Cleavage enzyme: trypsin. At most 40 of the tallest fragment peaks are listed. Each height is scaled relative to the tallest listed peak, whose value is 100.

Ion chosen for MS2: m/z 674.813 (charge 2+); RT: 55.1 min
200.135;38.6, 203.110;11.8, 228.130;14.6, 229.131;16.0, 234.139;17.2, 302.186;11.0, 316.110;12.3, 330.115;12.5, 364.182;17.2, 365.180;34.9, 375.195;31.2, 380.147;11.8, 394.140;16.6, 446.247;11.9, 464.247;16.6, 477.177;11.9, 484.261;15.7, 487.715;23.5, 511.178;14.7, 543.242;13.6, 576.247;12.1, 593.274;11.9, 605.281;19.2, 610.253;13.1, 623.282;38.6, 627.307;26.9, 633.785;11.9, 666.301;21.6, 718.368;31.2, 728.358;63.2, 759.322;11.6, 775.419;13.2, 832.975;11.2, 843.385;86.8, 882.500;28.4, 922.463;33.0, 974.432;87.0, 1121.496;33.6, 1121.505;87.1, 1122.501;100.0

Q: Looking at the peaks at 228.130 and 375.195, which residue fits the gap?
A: The step is 147.065; phenylalanine (F) has residue mass 147.068 and matches it.

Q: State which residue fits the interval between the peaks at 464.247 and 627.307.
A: Gap of 163.060 observed, consistent with residue mass 163.063 for tyrosine (Y).

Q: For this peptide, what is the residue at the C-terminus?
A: Lysine (K).

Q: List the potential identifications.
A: NIFMDTYVMSK - 99%

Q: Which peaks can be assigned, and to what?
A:
- 234.139: y2
- 365.180: y3
- 464.247: y4
- 627.307: y5
- 728.358: y6
- 843.385: y7
- 974.432: y8
- 487.715: y8(2+)
- 1121.505: y9
- 228.130: b2
- 375.195: b3
- 446.247: y4-H2O
- 200.135: a2
- 666.301: prec-NH3(2+)
- 364.182: internal TYV
- 394.140: internal FMD
- 511.178: internal MDTY
- 1122.501: y9 isotope

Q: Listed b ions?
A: b2 and b3.

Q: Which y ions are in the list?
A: y2, y3, y4, y5, y6, y7, y8 and y9.

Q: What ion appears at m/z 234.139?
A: The peak at m/z 234.139 comes from y2, that is, the last 2 residues (SK), charge 1+.